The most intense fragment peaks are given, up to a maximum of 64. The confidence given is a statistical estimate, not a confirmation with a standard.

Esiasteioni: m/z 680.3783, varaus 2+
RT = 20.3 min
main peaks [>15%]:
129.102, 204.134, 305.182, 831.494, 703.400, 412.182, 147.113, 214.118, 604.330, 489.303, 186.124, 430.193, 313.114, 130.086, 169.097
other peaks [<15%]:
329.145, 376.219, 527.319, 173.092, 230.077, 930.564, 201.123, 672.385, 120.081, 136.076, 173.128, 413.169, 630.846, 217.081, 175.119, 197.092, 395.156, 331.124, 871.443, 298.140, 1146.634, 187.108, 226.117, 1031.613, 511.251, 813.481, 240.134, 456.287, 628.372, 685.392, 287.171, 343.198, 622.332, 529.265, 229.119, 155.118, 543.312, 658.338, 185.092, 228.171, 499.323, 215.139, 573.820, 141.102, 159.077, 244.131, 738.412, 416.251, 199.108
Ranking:
1) VNDTVKVDLATGK (0.60)
2) VNDTVKVDIATGK (0.35)
The sequence fits with Ile and with Leu.
Annotated peaks under the best match:
- 147.113: y1
- 204.134: y2
- 305.182: y3
- 376.219: y4
- 489.303: y5
- 604.330: y6
- 703.400: y7
- 831.494: y8
- 416.251: y8(2+)
- 930.564: y9
- 1031.613: y10
- 1146.634: y11
- 573.820: y11(2+)
- 630.846: y12(2+)
- 214.118: b2
- 329.145: b3
- 430.193: b4
- 529.265: b5
- 871.443: b8
- 129.102: y1-18
- 130.086: y1-17
- 187.108: y2-17
- 287.171: y3-18
- 685.392: y7-18
- 343.198: y7-18(2+)
- 813.481: y8-18
- 622.332: y12-17(2+)
- 197.092: b2-17
- 412.182: b4-18
- 413.169: b4-17
- 511.251: b5-18
- 738.412: b7-18
- 186.124: a2
- 159.077: internal-TG
- 173.092: internal-AT
- 173.128: internal-TV-28
- 201.123: internal-TV
- 217.081: internal-DT
- 228.171: internal-VK
- 229.119: internal-DL
- 230.077: internal-ND
- 313.114: internal-NDT-18
- 331.124: internal-NDT

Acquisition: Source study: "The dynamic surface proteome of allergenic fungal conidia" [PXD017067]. Recorded for this sample: organism: Alternaria alternata; material: resting conidia. The peptides result from digestion with trypsin. The instrument was Q Exactive.